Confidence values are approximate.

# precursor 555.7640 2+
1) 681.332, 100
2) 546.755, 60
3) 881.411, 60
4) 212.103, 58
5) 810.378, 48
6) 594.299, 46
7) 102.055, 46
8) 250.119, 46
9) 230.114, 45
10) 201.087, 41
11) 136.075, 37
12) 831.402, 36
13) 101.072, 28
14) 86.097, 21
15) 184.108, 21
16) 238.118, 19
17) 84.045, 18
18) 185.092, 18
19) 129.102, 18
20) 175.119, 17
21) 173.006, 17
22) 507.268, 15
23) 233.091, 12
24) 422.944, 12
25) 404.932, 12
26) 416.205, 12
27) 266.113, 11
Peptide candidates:
  QTAESSANFR 0.99
Modifications: none
Elemental formula: C45H71N15O18
Bonds covered: 6 of 9
Protein: Synthase of ATP synthase (THAPSDRAFT_29359, B8C8L2)
Measured neutral mass: 1109.513 Da
Identified fragments: immonium E-H2O (84.045), a1 (101.072), immonium E (102.055), y1 (175.119), internal AE (201.087), b2-H2O (212.103), b2 (230.114), y4 (507.268), p-H2O++ (546.755), y5 (594.299), y6 (681.332), y7 (810.378), y8 (881.411)

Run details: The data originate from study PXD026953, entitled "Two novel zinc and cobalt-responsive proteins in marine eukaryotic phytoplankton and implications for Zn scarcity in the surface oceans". Conditions of this sample: organism: Thalassiosira pseudonana; strain: CCMP1335; material: whole cells; treatment: zinc added (no cobalt); time: log phase; medium: EDTA-buffered trace metal seawater medium. The enzyme used for digestion was trypsin. MS/MS acquired on Q Exactive.